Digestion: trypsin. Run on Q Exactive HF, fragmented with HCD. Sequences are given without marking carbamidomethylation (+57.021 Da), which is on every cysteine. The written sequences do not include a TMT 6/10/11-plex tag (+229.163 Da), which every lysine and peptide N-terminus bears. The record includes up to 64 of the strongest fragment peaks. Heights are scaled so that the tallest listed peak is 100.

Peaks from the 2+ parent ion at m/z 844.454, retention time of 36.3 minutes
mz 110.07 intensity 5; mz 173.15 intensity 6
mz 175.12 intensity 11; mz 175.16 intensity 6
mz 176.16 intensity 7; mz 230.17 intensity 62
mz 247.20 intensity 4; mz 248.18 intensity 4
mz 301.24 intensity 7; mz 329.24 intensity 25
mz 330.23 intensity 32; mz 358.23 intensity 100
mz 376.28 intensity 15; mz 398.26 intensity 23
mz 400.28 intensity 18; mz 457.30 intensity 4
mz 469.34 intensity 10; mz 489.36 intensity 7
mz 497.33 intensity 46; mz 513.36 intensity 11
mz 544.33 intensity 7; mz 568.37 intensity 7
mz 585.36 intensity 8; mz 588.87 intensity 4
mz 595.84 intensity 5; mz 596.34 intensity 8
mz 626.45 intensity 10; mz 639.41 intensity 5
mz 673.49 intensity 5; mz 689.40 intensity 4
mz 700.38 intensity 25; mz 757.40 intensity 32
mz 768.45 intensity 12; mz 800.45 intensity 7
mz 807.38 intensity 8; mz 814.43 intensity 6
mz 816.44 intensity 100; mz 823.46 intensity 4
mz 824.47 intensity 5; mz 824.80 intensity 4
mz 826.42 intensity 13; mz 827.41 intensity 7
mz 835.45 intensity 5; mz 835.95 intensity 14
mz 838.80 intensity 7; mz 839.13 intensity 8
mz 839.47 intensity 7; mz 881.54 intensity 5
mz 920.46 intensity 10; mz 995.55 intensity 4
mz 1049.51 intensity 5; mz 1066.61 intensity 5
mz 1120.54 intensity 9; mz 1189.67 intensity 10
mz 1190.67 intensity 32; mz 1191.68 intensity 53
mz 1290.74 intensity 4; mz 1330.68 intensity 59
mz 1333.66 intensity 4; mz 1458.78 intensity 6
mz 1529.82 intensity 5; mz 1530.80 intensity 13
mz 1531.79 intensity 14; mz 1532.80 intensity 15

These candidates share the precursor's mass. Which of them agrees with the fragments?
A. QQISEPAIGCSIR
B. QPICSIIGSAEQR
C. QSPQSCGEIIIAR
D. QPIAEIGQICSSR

Option D, QPIAEIGQICSSR.

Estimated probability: 0.99
Identified fragments:
175.12: y1
230.17: cleaved tag
330.23: a1
358.23: b1
568.37: b3
639.41: b4
768.45: b5
807.38: y7
835.45: precursor-H2O²⁺
835.95: precursor-NH3²⁺
881.54: b6
920.46: y8
1049.51: y9
1066.61: b8
1120.54: y10
1330.68: y12